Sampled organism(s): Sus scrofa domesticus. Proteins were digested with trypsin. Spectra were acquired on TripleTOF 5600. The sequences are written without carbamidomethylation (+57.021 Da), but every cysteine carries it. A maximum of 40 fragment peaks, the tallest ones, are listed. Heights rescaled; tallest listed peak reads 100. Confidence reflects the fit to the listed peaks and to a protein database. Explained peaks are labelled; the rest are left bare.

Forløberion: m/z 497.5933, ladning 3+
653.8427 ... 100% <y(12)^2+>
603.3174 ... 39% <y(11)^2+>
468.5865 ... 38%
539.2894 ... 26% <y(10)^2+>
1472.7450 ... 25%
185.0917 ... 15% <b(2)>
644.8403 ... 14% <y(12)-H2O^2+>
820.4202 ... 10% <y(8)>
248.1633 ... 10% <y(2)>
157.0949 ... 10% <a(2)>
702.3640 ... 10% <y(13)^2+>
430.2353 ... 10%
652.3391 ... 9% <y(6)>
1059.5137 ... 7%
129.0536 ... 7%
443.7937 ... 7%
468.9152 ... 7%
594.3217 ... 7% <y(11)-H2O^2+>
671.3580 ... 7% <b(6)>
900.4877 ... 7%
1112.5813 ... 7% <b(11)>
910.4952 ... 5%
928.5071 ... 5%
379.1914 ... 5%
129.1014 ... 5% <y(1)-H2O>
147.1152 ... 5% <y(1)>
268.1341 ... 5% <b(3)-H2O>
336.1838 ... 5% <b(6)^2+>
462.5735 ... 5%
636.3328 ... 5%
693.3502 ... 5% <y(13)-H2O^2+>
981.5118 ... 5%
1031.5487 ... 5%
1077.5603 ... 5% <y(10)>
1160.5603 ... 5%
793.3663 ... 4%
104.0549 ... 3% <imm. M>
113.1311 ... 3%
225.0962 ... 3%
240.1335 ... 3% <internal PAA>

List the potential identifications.
SPTQTRPAATTMTK
Probability: 0.99

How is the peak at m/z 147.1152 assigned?
m/z 147.1152 is assigned as y(1), that is, the last residue (K), charge 1+.

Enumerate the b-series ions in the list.
b2, b6 and b11.

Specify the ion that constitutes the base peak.
The peak at m/z 653.8427 comes from y(12)^2+, that is, the last 12 residues (TQTRPAATTMTK), charge 2+.